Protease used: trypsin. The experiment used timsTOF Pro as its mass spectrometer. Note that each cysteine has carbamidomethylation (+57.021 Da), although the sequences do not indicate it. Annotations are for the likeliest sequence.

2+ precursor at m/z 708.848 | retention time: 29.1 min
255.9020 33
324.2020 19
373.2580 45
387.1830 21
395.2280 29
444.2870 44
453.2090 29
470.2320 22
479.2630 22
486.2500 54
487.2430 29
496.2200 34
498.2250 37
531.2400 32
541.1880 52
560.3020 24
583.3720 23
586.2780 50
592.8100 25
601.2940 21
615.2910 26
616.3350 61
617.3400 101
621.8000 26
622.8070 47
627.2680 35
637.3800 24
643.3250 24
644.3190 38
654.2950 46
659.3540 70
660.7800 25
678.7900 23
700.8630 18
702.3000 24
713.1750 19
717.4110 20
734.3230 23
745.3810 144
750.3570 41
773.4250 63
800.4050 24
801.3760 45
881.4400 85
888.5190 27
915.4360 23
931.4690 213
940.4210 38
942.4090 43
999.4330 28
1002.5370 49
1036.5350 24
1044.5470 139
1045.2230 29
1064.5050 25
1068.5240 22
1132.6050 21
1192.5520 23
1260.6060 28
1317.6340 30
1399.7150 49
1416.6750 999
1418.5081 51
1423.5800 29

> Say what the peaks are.
373.2580 y3 +VVR | 444.2870 y4 +A | 616.3350 y6 +GD | 745.3810 y7 +E | 931.4690 y8 +W | 1044.5470 y9 +L | 1260.6060 y11 +SE | 1317.6340 y12 +G | 486.2500 b5 | 801.3760 b7 +WE | 621.8000 y11-H2O 2+ | 387.1830 internal-GSEL

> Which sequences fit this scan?
VGSELWEGDAVVR, 99%

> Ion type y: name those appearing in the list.
y3, y4, y6, y7, y8, y9, y11 and y12.